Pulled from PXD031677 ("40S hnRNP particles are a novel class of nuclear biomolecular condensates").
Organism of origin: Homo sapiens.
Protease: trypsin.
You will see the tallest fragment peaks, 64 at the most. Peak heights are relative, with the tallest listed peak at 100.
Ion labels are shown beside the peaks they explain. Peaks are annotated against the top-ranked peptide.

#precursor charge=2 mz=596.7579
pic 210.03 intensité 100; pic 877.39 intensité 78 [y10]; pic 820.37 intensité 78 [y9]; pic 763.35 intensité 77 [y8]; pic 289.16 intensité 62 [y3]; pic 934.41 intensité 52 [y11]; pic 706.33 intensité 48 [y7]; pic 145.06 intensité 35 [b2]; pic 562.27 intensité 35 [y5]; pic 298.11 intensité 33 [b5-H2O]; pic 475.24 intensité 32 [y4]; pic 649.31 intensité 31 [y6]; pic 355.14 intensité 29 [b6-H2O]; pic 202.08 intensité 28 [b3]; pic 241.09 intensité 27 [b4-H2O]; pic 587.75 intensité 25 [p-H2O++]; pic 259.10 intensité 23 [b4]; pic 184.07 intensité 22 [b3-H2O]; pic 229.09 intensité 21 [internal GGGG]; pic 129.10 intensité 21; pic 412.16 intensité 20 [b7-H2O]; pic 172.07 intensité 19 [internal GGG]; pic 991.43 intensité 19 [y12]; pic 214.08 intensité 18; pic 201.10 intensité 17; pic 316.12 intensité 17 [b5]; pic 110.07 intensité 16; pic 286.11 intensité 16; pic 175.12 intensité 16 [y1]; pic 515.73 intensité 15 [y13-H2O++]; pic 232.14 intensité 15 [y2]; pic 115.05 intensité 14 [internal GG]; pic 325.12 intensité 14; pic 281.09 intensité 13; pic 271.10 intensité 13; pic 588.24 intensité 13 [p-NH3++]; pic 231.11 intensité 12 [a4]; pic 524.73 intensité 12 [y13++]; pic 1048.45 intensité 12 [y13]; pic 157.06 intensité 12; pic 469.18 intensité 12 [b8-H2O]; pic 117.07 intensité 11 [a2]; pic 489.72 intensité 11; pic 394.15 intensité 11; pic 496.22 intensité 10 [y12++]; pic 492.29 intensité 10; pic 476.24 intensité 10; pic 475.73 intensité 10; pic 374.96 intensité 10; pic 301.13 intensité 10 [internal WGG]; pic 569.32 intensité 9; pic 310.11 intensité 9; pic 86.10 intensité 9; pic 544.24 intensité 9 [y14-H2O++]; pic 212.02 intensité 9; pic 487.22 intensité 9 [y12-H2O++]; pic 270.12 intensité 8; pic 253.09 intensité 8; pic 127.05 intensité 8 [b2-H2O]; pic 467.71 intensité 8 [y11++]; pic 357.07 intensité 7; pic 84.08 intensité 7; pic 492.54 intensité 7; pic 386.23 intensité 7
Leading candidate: SGGGGGGGGSSWGGR
How sure: high, 99%
Chemical formula: C46H69N19O19
Mass error: -0.4 ppm
Intensity explained: 72%
Source protein: Heterogeneous nuclear ribonucleoprotein A0 (HNRNPA0, Q13151)
Neutral mass: 1191.501 Da
Order not shown by the fragments: S1-G2